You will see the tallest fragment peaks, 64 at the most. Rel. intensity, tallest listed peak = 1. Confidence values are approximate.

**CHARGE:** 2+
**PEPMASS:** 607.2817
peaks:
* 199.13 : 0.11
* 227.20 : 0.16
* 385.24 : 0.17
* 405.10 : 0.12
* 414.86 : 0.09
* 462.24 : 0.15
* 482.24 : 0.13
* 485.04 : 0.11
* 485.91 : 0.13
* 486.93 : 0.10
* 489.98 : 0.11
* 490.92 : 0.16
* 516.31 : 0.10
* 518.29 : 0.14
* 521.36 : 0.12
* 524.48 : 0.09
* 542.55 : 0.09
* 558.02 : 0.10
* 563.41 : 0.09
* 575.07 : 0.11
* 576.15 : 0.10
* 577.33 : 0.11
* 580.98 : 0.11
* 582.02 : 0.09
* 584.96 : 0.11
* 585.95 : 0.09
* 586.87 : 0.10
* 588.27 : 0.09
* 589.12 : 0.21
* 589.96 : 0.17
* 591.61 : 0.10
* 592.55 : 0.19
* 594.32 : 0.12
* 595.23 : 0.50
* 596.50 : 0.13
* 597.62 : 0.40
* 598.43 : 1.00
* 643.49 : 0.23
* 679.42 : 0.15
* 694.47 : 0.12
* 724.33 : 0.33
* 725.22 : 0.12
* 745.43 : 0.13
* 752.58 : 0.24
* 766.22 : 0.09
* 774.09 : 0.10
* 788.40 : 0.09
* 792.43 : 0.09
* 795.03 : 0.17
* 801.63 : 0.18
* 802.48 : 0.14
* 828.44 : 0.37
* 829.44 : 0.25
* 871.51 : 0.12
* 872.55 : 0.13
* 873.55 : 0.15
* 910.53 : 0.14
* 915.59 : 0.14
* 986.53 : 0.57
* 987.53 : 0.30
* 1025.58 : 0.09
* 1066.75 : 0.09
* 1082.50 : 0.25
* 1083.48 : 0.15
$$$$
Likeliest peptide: MGDWLEAYTK (very strong)
Elemental formula: C55H80N12O17S; Calculated mass: 1212.5485 Da; Precursor mass error: +0.3 ppm; Bond coverage: 5 of 9; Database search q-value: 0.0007; Species: Ceratopteris richardii; Stretches of unproven order: L5-E6, A7-K10
Fragment annotation: 598.43 -> p-H2O^2 | 724.33 -> y6 | 1082.50 -> y9 | 1083.48 -> y9+i | 462.24 -> a4 | 910.53 -> y7 | 482.24 -> y4 | 725.22 -> y6+i | 489.98 -> b4 | 1025.58 -> y8

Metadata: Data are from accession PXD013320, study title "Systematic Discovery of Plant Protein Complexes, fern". This sample is of Ceratopteris richardii origin. Native protein complexes of fern (Ceratopteris richardii) frond extract were separated by size exclusion chromatography to profile co-fractionating proteins. Runs are consecutive fractions of a single separation, with no treatment comparison. Conditions of this sample: run type: fraction series; material: frond extract; extract: native extract, size exclusion chromatography. enzyme=trypsin. MS/MS acquired on Orbitrap Fusion. Fragment tolerance: 0.5 m/z.